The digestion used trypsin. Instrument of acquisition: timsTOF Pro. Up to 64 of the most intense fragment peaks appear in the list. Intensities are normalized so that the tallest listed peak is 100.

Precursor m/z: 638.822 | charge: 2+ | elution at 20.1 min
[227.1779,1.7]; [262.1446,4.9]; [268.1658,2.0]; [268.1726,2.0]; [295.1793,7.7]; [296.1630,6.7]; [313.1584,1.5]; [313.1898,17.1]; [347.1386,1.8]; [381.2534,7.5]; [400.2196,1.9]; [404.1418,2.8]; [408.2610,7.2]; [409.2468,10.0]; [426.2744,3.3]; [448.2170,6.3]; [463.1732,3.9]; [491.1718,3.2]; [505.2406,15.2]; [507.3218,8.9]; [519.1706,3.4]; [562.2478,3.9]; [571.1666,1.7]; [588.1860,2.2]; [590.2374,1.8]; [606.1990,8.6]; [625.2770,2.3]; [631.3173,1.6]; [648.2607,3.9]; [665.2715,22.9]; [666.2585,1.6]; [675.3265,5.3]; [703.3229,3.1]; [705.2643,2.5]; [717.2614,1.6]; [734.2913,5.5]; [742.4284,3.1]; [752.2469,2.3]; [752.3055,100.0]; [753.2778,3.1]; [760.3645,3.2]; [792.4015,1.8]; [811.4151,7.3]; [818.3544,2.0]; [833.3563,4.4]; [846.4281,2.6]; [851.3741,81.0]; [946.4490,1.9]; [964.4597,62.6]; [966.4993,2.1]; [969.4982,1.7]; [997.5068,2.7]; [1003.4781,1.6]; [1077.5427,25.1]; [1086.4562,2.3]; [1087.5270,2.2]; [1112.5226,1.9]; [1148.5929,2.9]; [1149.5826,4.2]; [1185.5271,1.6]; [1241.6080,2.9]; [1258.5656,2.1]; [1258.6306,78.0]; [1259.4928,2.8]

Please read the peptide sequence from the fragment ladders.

The 2+ precursor ion, m/z 638.822, has neutral mass 1275.629 Da.

Here is the y series, read from the C-terminus and starting from water plus a proton (19.018):
y2 262.1446: +243.1268 = maybe D + K, or R + S; order not shown
y3 448.2170: +186.0724 = W
y4 505.2406: +57.0236 = G
y5 665.2715: +160.0309 = C(+57.02)
y6 752.3055: +87.0340 = S
y7 851.3741: +99.0686 = V
y8 964.4597: +113.0856 = L/I
y9 1077.5427: +113.0830 = L/I
y10 1148.5929: +71.0502 = A
The gap from the last y ion to the whole peptide (MH+) is 128.04, which corresponds to Q

b series | from N-terminus | start H+ (1.007):
b? 313.1898: +312.1825 = tentatively R + R
b? 426.2744: +113.0846 = L/I

Together the steps give QALLVSC(cam)GW<243.1268>, with each open stretch written as its mass. L is written for L/I.

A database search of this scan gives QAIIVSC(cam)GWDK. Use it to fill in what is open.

The gap of 243.1268 is DK, calculated 243.122.
The peptide's calculated mass is 1275.628 Da.

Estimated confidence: 0.99
Explained peaks: y2 262.1446, y3 448.2170, y4 505.2406, y5 665.2715, y6 752.3055, y7 851.3741, y8 964.4597, y9 1077.5427, y10 1148.5929, b3 313.1898, b4 426.2744, y6-H2O 734.2913, y7-H2O 833.3563, y8-H2O 946.4490, b3-H2O 295.1793, b3-NH3 296.1630, b4-H2O 408.2610, b4-NH3 409.2468, b5-H2O 507.3218, b8-H2O 811.4151, b9-H2O 997.5068, b10-H2O 1112.5226, int(II) 227.1779, int(VSC(cam)) 347.1386, int(C(cam)GW) 404.1418, int(SC(cam)GW) 491.1718, int(C(cam)GWD) 519.1706